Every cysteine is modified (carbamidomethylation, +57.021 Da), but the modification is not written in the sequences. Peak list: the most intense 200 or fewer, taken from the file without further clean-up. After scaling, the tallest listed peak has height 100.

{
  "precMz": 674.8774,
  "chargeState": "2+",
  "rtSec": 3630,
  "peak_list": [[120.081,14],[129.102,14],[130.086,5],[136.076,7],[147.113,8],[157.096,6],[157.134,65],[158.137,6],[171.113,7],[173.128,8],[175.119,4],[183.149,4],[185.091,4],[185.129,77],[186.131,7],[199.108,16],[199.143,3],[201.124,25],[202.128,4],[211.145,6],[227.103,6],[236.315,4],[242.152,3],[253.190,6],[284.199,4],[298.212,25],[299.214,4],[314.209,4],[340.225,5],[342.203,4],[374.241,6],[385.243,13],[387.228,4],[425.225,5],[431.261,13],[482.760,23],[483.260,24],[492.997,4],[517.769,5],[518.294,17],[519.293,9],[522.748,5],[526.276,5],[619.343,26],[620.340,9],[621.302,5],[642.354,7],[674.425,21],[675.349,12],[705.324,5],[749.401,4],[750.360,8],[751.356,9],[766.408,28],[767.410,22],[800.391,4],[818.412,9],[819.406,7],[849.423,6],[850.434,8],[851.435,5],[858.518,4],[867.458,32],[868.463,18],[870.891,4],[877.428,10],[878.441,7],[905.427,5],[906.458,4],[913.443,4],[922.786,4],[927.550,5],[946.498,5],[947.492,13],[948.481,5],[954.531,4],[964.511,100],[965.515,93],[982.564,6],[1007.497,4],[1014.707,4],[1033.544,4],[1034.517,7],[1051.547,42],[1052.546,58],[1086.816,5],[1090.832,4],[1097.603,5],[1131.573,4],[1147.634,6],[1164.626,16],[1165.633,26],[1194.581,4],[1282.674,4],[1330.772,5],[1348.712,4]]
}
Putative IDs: {"ALLSPTFTSGNLK": "99%"}
Chemical formula: C61H101N15O19
Protein: Cytochrome P450 3A16 (Cyp3a16, Q64481)
Position in protein: 131-143
Measured neutral mass: 1347.740 Da
Order taken from the database: A1-L2, N11-L12
What each peak is: 147.113 (y1), 374.241 (y3), 431.261 (y4), 518.294 (y5), 619.343 (y6), 766.408 (y7), 867.458 (y8), 964.511 (y9), 482.760 (y9^2), 1051.547 (y10), 526.276 (y10^2), 1164.626 (y11), 185.129 (b2), 298.212 (b3), 385.243 (b4), 129.102 (y1-18), 130.086 (y1-17), 850.434 (y8-17), 425.225 (y8-18^2), 946.498 (y9-18), 947.492 (y9-17), 1034.517 (y10-17), 157.134 (a2), 157.096 (int SP-28), 171.113 (int PT-28), 173.128 (int LS-28), 185.091 (int SP), 199.108 (int PT), 201.124 (int LS), 314.209 (int LLS), 120.081 (imm(F)), 158.137 (a2 M+1), 186.131 (b2 M+1), 202.128 (int LS M+1), 299.214 (b3 M+1), 483.260 (y9^2 M+1), 519.293 (y5 M+1), 767.410 (y7 M+1), 851.435 (y8-17 M+1), 868.463 (y8 M+1), 965.515 (y9 M+1)

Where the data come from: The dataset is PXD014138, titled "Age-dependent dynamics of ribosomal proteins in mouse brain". Sample species: Mus musculus. Experimental condition: strain: CD-1 IGS. Protease for the digest: trypsin. The mass spectrometer was Orbitrap Fusion.